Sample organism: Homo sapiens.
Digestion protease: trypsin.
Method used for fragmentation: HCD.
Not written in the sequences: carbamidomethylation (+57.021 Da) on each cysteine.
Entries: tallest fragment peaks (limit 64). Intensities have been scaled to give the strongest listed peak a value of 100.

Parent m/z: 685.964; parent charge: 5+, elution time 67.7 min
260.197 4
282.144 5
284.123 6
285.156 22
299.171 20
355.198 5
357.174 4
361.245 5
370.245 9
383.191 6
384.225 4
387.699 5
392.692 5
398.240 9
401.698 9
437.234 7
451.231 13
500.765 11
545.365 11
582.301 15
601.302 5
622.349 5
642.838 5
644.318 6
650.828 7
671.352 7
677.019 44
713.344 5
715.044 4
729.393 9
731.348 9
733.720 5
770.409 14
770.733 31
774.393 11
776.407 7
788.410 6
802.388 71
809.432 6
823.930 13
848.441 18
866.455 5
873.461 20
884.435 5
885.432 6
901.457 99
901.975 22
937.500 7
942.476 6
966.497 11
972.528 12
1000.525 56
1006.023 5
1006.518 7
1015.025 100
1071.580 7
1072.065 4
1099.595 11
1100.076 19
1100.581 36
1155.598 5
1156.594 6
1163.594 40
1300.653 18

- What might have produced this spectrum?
  MLRDQSAVVVQGLPEGVAFKHPENYDLATLK
Conf.: near certain, 99%

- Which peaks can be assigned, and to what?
  y2 = 260.197; y3 = 361.245; y5 = 545.365; y8 = 937.500; y10 = 1163.594; y10²⁺ = 582.301; y11 = 1300.653; y11²⁺ = 650.828; y13²⁺ = 788.410; y14²⁺ = 823.930; y15²⁺ = 873.461; y16²⁺ = 901.975; y17²⁺ = 966.497; y18²⁺ = 1015.025; y18³⁺ = 677.019; y20²⁺ = 1100.076; y20³⁺ = 733.720; y21³⁺ = 776.407; y22³⁺ = 809.432; b5 = 644.318; b6 = 731.348; b7 = 802.388; b7²⁺ = 401.698; b8 = 901.457; b8²⁺ = 451.231; b9 = 1000.525; b9²⁺ = 500.765; b10 = 1099.595; b12²⁺ = 642.838; y18-H2O²⁺ = 1006.023; y18-NH3²⁺ = 1006.518; y21-NH3²⁺ = 1155.598; b6-H2O = 713.344; b6-H2O²⁺ = 357.174; b7-H2O²⁺ = 392.692; b8-NH3 = 884.435; a7 = 774.393; a9 = 972.528; internal PEG = 284.123; internal VQG = 285.156; internal QGL = 299.171; internal PEGV = 383.191; internal VVQG = 384.225; internal VQGL = 398.240; internal PEGVAF = 601.302; y20²⁺ M+1 = 1100.581